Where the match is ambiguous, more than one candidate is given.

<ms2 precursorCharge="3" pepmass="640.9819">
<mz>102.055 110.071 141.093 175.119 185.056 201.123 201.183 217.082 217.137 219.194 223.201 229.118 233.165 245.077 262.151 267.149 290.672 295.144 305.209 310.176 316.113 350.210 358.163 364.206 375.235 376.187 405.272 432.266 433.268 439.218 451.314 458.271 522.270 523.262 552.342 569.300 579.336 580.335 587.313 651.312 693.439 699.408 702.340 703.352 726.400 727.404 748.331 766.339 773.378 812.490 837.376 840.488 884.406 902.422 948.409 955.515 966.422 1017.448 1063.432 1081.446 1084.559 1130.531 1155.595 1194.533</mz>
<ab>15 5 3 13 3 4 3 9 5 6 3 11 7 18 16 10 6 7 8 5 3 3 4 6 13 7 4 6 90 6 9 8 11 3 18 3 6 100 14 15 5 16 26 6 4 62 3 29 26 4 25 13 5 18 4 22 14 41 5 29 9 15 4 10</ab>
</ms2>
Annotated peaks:
102.055: imm. E
175.119: y1+
201.123: internal-LS
217.082: internal-DE-CO
229.118: internal-LD
245.077: internal-DE
262.151: y2+
267.149: internal-FF-CO
295.144: internal-FF
316.113: internal-DEA
358.163: internal-LDE
375.235: y3+
376.187: internal-FLD
405.272: a1+
433.268: b1+
458.271: y4-CH4SO+
522.270: y4+
552.342: a2+
580.335: b2+
587.313: y5-CH4SO+
651.312: y5+
699.408: a3+
702.340: y6-CH4SO+
727.404: b3+
748.331: y6-H2O+
766.339: y6+
773.378: y7-CH4SO+
837.376: y7+
840.488: b4+
902.422: y8-CH4SO+
948.409: y8-H2O+
955.515: b5+
966.422: y8+
1017.448: y9-CH4SO+
1063.432: y9-H2O+
1081.446: y9+
1084.559: b6+
1130.531: y10-CH4SO+
1155.595: b7+
1194.533: y10+
Proposed peptide: (itraq8)-QFFLDEADEM(ox)LSR
Confidence: 99%
PTMs: an iTRAQ 8-plex tag on the N-terminus and oxidation on M10
Formula: C77[13C]7H129N20[15N]O28S
From protein: RNA helicase (PTTT1_LOCUS44432, A0A8J9X627)
Location: 97-109
Neutral mass: 1919.924 Da

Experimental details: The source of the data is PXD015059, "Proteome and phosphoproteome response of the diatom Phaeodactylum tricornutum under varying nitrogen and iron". The sample comes from Phaeodactylum tricornutum. Trypsin digestion, iTRAQ 8-plex labelling, fractionation, IMAC phosphopeptide enrichment for phospho runs, LC-MS/MS on LTQ Orbitrap Velos or Velos Pro. Recorded for this sample: material: cells. Proteolytic enzyme: trypsin. Run on LTQ Orbitrap Velos.